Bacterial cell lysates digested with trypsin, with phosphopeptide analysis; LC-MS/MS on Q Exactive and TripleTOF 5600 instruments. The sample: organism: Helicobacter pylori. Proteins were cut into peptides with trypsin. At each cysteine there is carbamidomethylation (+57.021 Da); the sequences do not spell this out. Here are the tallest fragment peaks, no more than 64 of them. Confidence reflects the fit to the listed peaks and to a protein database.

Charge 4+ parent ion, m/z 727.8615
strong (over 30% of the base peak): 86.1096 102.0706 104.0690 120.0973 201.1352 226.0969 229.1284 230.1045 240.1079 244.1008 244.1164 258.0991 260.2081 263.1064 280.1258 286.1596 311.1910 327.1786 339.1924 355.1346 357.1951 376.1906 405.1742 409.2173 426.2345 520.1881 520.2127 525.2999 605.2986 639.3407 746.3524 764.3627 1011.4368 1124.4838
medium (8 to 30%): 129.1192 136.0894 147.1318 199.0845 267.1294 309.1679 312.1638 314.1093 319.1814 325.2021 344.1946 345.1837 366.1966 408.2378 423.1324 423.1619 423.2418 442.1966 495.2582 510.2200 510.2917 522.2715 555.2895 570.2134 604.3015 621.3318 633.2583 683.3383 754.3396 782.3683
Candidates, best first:
#1 ENIPTQVVSAPCFDLLIEQDESYLK (90%)
Modified residues: only the fixed ones; Formula: C129H202N30O44S; Calculated monoisotopic mass: 2907.4212 Da; Share of listed intensity explained: 12%; Bonds covered: 7 of 24; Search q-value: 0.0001; Neutral mass: 2907.417 Da
Ions assigned: 244.1008 = b2; 510.2917 = y4; 555.2895 = b5; 621.3318 = y5-H2O; 639.3407 = y5; 683.3383 = b6; 754.3396 = y6; 1011.4368 = y8